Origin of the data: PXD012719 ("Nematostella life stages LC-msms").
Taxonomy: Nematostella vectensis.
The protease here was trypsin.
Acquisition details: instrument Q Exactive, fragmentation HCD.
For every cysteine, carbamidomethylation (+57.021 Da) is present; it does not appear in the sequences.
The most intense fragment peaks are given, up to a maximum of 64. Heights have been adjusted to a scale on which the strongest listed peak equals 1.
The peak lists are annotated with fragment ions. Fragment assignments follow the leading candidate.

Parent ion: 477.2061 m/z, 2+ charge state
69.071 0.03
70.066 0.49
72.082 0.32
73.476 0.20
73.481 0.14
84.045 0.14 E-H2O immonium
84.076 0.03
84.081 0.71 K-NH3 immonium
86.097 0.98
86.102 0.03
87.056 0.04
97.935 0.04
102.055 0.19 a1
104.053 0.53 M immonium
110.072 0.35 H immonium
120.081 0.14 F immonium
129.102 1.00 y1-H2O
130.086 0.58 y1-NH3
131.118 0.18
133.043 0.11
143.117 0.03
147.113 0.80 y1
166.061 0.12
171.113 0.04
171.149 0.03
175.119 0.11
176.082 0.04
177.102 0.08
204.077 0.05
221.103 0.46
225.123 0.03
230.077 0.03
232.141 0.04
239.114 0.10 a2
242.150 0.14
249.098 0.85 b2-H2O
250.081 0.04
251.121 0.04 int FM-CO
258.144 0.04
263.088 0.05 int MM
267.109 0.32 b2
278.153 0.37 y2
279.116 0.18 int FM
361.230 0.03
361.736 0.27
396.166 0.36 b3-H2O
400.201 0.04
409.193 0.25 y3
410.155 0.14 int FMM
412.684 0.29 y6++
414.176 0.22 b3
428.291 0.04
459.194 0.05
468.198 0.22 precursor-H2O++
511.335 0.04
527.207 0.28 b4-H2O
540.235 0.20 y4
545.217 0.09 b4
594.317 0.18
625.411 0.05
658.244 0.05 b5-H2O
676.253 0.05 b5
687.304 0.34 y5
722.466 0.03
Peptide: EHFMMMK
Chance of being right: 99%
Molecular formula: C41H64N10O10S3; Monoisotopic mass: 952.3969 Da; Precursor mass error: +0.8 ppm; Explained intensity: 66%; Bonds covered: 6 of 6; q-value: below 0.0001; Order taken from the database: none